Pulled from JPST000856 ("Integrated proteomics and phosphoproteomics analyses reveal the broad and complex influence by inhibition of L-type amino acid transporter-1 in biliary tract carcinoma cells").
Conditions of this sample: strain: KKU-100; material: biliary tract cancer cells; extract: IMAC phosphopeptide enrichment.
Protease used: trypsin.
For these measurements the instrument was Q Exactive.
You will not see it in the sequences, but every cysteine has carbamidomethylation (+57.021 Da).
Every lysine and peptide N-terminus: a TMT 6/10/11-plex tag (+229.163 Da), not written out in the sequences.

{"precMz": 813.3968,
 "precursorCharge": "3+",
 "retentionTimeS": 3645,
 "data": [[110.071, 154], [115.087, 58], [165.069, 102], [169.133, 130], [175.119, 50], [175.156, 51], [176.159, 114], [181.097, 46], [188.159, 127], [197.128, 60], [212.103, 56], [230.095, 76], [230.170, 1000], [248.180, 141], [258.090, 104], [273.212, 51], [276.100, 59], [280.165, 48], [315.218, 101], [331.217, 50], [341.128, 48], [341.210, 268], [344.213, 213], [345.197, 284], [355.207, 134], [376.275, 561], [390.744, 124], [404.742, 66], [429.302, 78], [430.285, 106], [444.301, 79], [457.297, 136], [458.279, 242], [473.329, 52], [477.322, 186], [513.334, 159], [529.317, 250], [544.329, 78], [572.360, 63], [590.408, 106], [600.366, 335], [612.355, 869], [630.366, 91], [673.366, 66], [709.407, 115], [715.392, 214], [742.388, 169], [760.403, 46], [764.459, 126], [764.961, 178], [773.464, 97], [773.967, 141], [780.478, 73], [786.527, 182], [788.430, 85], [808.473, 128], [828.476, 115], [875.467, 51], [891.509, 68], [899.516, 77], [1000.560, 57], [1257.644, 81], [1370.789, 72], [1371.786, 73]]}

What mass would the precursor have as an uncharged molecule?
2437.169 Da, obtained as 3 × (m/z − 1.00728).

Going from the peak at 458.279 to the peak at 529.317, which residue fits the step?
The step is 71.038; alanine (A) has residue mass 71.037 and matches it.

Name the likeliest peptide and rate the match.
DLAT[+79.9663]PVM[+15.9949]QPCTALDSHK (confidence 99%)

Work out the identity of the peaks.
376.275  y1
513.334  y2
600.366  y3
715.392  y4
828.476  y5
899.516  y6
1000.560  y7
1257.644  y9
345.197  b1
458.279  b2
529.317  b3
612.355  b4-H3PO4
709.407  b5-H3PO4
808.473  b6-H3PO4
430.285  a2
169.133  internal PV-CO
197.128  internal PV
230.095  internal PC-CO
258.090  internal PC
276.100  internal M[+15.9949]Q
110.071  H immonium
230.170  cleaved tag

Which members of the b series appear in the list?
b1, b2 and b3.

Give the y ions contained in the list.
y1, y2, y3, y4, y5, y6, y7 and y9.

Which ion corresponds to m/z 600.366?
Identity of m/z 600.366: y3 - the last 3 residues (SHK), charge 1+.

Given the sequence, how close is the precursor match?
Calculation gives m/z 813.4002, hence an error of -4.2 ppm.